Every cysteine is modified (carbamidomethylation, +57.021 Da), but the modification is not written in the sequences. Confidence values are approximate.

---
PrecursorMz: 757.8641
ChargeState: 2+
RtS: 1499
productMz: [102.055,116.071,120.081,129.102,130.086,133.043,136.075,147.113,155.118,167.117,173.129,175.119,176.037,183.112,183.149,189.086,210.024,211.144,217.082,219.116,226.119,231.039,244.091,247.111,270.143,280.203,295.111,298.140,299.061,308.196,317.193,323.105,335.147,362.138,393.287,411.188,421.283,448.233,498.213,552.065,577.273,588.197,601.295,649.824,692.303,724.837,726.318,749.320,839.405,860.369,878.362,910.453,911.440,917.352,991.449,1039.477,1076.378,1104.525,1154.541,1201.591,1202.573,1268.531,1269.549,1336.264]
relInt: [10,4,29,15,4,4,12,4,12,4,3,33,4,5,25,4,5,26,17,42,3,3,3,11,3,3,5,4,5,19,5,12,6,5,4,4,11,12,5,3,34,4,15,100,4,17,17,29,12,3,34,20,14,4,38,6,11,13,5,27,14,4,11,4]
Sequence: TDPPIIEGN(deam)MEAAR, confident
Formula: C63H103N17O24S | Protein: Contactin-1 (CNTN1, Q12860) | Protein's organism: Homo sapiens
Peak labels:
102.055: Imm-E
175.119: y(1)
183.149: int(PI-CO)
189.086: a(2)
211.144: int(PI)
217.082: b(2)
308.196: int(PPI)
317.193: y(3)
411.188: b(4)
421.283: int(PPII)
577.273: y(5)
601.295: y(11)²⁺
649.824: y(12)²⁺
692.303: y(6)
749.320: y(7)
860.369: y(8)-H2O
878.362: y(8)
991.449: y(9)
1104.525: y(10)
1201.591: y(11)
1269.549: b(12)

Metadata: organism=Homo sapiens. Proteolytic enzyme: trypsin. Fragmentation | HCD.